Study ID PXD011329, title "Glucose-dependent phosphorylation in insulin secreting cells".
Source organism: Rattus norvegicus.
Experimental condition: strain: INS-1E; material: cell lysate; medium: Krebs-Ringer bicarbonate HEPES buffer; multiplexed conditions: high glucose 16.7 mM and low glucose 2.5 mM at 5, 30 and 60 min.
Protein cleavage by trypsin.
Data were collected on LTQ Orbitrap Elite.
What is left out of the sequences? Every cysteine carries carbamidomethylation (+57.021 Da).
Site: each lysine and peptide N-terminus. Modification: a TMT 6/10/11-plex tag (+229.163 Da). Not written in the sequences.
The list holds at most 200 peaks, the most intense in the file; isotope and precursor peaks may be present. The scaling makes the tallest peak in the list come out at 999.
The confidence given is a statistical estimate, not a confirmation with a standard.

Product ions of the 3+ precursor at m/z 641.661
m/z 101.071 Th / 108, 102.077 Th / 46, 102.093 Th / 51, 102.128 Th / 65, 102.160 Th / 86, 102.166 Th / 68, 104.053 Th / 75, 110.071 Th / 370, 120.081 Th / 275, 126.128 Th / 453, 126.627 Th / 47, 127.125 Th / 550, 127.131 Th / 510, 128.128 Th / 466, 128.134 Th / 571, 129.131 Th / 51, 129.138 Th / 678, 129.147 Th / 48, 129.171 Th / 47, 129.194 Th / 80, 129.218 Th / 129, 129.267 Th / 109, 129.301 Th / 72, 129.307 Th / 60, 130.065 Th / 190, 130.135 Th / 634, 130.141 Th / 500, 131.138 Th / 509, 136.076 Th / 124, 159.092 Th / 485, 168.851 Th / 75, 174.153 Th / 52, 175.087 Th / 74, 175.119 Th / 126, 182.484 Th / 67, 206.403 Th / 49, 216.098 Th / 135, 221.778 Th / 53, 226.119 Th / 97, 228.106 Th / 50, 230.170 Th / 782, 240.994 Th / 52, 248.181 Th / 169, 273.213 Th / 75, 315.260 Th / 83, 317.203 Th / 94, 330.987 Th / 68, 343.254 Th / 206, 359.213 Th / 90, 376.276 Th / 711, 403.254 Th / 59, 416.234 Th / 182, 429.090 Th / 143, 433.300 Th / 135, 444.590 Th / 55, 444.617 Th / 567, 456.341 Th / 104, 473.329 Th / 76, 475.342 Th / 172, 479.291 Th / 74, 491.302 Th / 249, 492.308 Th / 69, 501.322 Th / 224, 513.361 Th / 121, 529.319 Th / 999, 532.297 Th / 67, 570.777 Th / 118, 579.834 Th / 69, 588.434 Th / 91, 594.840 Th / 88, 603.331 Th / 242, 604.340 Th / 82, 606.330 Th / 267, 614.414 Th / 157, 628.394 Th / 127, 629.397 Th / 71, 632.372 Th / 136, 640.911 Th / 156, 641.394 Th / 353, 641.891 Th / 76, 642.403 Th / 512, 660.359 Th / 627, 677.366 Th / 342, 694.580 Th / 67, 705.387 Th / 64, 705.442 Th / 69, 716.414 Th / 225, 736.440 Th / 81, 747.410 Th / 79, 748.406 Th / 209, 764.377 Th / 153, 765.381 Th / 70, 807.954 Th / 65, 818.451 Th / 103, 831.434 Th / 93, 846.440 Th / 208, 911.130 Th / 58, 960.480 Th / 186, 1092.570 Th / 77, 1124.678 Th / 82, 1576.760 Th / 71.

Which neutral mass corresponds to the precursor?
Multiplying (m/z − 1.00728) by 3 gives a neutral mass of 1921.961 Da.

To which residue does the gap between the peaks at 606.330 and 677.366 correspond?
A difference of 71.036 is observed; it matches alanine (A), residue mass 71.037.

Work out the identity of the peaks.
104.053 immonium M; 126.128 reporter; 127.125 reporter; 127.131 reporter; 128.128 reporter; 128.134 reporter; 129.131 reporter; 129.138 reporter; 130.135 reporter; 130.141 reporter; 131.138 reporter; 159.092 immonium W; 216.098 int. NT; 230.170 whole tag; 315.260 a1; 343.254 b1; 376.276 y1; 491.302 y2; 492.308 y2 isotope; 501.322 a3; 529.319 b3; 606.330 y3; 660.359 b4; 677.366 y4; 748.406 y5; 831.434 y6-H2O; 846.440 b5; 960.480 b6

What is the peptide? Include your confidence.
LGEMWNNTAADDK [secure]